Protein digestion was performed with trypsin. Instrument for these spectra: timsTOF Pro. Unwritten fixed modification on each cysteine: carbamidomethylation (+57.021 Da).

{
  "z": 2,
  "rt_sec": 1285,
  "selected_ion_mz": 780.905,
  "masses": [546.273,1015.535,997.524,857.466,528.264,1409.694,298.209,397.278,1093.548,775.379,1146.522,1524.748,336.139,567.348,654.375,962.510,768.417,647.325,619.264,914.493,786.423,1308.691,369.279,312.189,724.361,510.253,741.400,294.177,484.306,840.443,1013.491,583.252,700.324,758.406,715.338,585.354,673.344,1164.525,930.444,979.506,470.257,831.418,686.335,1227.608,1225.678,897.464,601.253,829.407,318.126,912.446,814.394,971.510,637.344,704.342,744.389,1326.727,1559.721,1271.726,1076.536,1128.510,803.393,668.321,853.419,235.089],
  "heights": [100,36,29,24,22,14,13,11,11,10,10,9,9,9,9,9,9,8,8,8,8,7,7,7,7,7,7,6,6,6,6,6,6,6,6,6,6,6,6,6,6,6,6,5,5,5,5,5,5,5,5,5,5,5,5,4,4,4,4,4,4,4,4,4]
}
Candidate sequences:
1) LAIVSTSNAGTPLTTD (99%)
Molecular formula: C66H113N17O26 | Calculated mass: 1559.8043 Da | Cleavages seen: 10 of 15 | Stretches of unproven order: L1-I3, S7-N8, P12-L13, T15-D16
Peak annotations:
235.089	y2
294.177	int TPL-H2O
298.209	b3
312.189	int TPL
318.126	y3-H2O
336.139	y3
397.278	b4
484.306	b5
528.264	y5-H2O
546.273	y5
567.348	b6-H2O
585.354	b6
647.325	y6
654.375	b7-H2O
686.335	y7-H2O
704.342	y7
768.417	b8-H2O
775.379	y8
786.423	b8
840.443	b9-NH3
857.466	b9
897.464	b10-NH3
914.493	b10
997.524	b11-H2O
1015.535	b11
1146.522	y12-H2O
1164.525	y12
1225.678	b13
1308.691	b14-H2O
1326.727	b14